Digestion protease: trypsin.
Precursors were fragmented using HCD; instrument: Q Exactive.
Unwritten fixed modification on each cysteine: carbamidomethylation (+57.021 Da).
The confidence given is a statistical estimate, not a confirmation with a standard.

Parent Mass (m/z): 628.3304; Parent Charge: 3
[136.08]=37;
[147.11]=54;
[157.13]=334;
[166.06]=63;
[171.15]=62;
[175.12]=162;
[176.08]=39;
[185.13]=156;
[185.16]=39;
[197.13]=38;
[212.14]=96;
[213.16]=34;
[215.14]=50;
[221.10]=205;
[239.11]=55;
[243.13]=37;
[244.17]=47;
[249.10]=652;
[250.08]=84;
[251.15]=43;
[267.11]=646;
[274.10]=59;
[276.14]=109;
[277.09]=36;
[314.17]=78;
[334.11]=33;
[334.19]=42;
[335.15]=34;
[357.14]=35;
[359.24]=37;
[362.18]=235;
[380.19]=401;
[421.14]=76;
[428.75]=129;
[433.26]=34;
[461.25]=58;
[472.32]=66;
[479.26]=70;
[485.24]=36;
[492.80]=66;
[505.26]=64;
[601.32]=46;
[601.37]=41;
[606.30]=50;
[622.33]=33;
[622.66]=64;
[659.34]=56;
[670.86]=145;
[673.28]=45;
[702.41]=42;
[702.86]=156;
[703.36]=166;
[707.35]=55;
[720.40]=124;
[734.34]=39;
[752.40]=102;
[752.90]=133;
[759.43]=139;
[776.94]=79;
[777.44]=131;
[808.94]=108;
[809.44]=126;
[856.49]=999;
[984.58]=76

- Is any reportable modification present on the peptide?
  Yes. On the peptide: oxidation on M8.

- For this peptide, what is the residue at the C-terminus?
  R, arginine.

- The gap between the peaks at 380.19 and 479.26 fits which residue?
  gap=99.07; residue=valine (V); residue mass=99.07

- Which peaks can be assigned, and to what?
  y1 175.12
y3 359.24
y4 472.32
y5 601.37
y6 702.41
y7 759.43
y8 856.49
y8²⁺ 428.75
y9 984.58
y9²⁺ 492.80
y12²⁺ 659.34
y13²⁺ 702.86
y15²⁺ 808.94
b2 267.11
b3 380.19
b4 479.26
y13-CH4SO²⁺ 670.86
y15-CH4SO²⁺ 776.94
b2-H2O 249.10
b3-H2O 362.18
b4-H2O 461.25
b7-H2O 734.34
a2 239.11
precursor-H2O³⁺ 622.33
precursor-NH3³⁺ 622.66
internal IA-CO 157.13
internal IA 185.13
internal LV-CO 185.16
internal LV 213.16
internal EI-CO 215.14
internal EI 243.13
internal HL 251.15
internal SGE 274.10
internal M[Oxidation]K 276.14
internal EM[Oxidation] 277.09
internal EIA 314.17
internal GEM[Oxidation] 334.11
internal SGEM[Oxidation] 421.14
y13²⁺+i 703.36
y15-CH4SO²⁺+i 777.44
y15²⁺+i 809.44

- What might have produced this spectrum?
  - EHLVSGEM[Oxidation]KPGTEIAIR - confident

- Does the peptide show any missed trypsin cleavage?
  None present.

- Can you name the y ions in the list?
  y1, y3, y4, y5, y6, y7, y8, y9, y12, y13 and y15.

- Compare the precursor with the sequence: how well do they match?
  Expected m/z 628.3279; deviation +4.0 ppm.